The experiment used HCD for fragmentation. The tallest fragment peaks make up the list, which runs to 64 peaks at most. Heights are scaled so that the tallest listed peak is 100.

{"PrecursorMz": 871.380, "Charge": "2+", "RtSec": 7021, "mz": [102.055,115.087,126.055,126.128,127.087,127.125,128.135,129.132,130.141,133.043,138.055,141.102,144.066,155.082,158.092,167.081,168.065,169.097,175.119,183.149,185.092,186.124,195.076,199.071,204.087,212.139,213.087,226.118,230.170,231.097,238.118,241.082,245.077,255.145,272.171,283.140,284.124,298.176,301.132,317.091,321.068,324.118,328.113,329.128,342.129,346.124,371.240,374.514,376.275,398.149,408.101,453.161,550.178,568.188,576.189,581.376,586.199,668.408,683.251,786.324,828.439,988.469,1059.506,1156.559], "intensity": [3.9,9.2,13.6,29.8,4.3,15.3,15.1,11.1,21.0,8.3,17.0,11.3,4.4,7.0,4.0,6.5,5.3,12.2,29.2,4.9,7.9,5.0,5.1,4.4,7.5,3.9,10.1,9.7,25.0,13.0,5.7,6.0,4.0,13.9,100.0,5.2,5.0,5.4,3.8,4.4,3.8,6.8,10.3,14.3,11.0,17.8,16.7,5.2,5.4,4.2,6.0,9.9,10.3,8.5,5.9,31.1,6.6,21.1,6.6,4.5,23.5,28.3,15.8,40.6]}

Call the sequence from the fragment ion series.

The precursor m/z of 871.380 at charge 2+ translates to a neutral mass of 1740.745 Da.

Start at 19.018 (water plus a proton) and follow the y series from the C-terminus:
y1 175.119: +156.101 = R
y2 272.171: +97.052 = P
y3 371.240: +99.069 = V
y5 581.376: +210.136 = a gap that may be L/I + P (this step gives no order)
y6 668.408: +87.032 = S
y7 828.439: +160.031 = C(+57.02)
y8 988.469: +160.030 = C(+57.02)
y9 1059.506: +71.037 = A
y10 1156.559: +97.053 = P
From the last y ion to the whole peptide (MH+): 585.19 = an unassigned stretch

We read the b series from the N-terminus, starting from a proton (1.007):
b ion 241.082: +240.075 = an unassigned stretch
b ion 342.129: +101.047 = T
b ion 586.199: +244.070 = a gap that may be D + E, or M(+15.99) + P (this step gives no order)
b ion 683.251: +97.052 = P

The steps fix [gap 240.075]T[gap 244.070]PAC[Carbamidomethyl]C[Carbamidomethyl]S[gap 210.136]VPR, where a mass stands for residues that they leave open.

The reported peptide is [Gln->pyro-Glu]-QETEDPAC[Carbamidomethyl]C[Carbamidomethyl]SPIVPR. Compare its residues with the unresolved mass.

Gap 240.075 -> [Gln->pyro-Glu]-QE (240.075)
Gap 244.070 -> ED (244.070)
Gap 210.136 -> PI (210.137)
Calculated mass 1740.745 Da; observed 1740.745 Da.

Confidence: very high
Marked peaks: y1 = 175.119, y2 = 272.171, y3 = 371.240, y5 = 581.376, y6 = 668.408, y7 = 828.439, y8 = 988.469, y9 = 1059.506, y10 = 1156.559, b2 = 241.082, b3 = 342.129, b5 = 586.199, b6 = 683.251, y1-NH3 = 158.092, y2-NH3 = 255.145, b3-H2O = 324.118, b4-H2O = 453.161, b5-H2O = 568.188, a2 = 213.087, internal PA-CO = 141.102, internal SP-H2O = 167.081, internal PA = 169.097, internal SP = 185.092, internal ET = 231.097, internal ED = 245.077, internal DPA = 284.124, internal SPI = 298.176, internal C[Carbamidomethyl]C[Carbamidomethyl] = 321.068, internal TED-H2O = 328.113, internal PAC[Carbamidomethyl] = 329.128, internal TED = 346.124, internal C[Carbamidomethyl]C[Carbamidomethyl]S = 408.101, internal PAC[Carbamidomethyl]C[Carbamidomethyl]S = 576.189, immonium E = 102.055, immonium C(cam) = 133.043